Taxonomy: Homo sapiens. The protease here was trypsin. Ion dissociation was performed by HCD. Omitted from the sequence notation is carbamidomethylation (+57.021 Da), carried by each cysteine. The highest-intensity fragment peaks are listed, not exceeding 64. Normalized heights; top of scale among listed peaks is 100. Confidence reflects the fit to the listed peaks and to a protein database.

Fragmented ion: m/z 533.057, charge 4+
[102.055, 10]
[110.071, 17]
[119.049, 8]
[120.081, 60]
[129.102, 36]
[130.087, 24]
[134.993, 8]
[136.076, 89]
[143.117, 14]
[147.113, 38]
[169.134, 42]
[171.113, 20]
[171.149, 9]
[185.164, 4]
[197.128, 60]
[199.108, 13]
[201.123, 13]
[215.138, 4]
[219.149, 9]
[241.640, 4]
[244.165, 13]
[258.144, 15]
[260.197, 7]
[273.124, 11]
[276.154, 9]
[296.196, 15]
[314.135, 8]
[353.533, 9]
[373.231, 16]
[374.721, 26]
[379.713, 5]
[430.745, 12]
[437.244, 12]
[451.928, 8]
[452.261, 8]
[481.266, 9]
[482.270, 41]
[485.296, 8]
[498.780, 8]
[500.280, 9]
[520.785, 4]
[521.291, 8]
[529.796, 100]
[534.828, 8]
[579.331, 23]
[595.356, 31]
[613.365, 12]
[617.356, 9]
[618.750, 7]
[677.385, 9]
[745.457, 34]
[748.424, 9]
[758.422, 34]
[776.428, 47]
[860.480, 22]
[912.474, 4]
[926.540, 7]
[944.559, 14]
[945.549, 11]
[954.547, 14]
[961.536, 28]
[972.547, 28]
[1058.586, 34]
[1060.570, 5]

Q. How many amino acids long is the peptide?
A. Residue count: 18.

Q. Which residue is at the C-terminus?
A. Lysine, written K.

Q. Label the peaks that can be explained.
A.
529.80  y9++
136.08  imm(Y)
197.13  internal PV
776.43  b6
169.13  internal PV-CO
482.27  b4-H2O
147.11  y1
129.10  y1-H2O
745.46  y6
1058.59  y9
758.42  b6-H2O
595.36  b5-H2O
961.54  y8
972.55  b8
130.09  y1-NH3
579.33  y10++
860.48  y7
171.11  internal PT-CO
373.23  y6++
258.14  y2-H2O
296.20  internal PVV
954.55  b8-H2O
944.56  a8
199.11  internal PT
437.24  b7++
430.75  y7++
613.37  b5
102.06  a1
500.28  b4
276.15  y2
481.27  y8++
353.53  y9+++
677.39  y12++
314.14  internal PTN(+0.98)
452.26  y12+++ isotope
485.30  y4-NH3
451.93  y12+++
379.71  b6-H2O++
241.64  b4-H2O++
520.79  y9-H2O++
215.14  internal TL

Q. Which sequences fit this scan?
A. ETLRLYPVVPTN(+0.98)SRIIEK (99%)

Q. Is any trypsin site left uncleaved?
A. After R4 and R14; 2 in total.